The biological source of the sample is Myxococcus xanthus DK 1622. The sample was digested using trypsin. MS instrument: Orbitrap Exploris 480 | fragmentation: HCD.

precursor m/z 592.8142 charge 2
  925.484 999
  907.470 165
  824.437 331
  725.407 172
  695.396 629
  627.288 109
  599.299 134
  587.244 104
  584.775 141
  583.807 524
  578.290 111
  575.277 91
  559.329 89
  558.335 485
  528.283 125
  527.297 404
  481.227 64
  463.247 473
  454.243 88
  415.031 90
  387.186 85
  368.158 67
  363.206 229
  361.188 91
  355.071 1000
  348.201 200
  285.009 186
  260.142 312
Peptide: MKTEHGVNIR (0.99)
Elemental formula: C49H85N17O15S; Monoisotopic mass: 1183.6132 Da; Error: +0.6 ppm; Bond coverage: 5 of 9; From protein: Peptidase, S8A (Subtilisin) subfamily (MXAN_0653, Q1DEK2); Position in protein: 422-431; Species: Myxococcus xanthus; Stretches of unproven order: G6-R10
Fragment matches: 558.34 [y5+]; 695.40 [y6+]; 348.20 [y6++]; 824.44 [y7+]; 925.48 [y8+]; 463.25 [y8++]; 527.30 [y9++]; 260.14 [b2+]; 361.19 [b3+]; 627.29 [b5+]; 907.47 [y8-H2O+]; 454.24 [y8-H2O++]; 599.30 [a5+]; 583.81 [prec-H2O++]; 368.16 [int. TEH]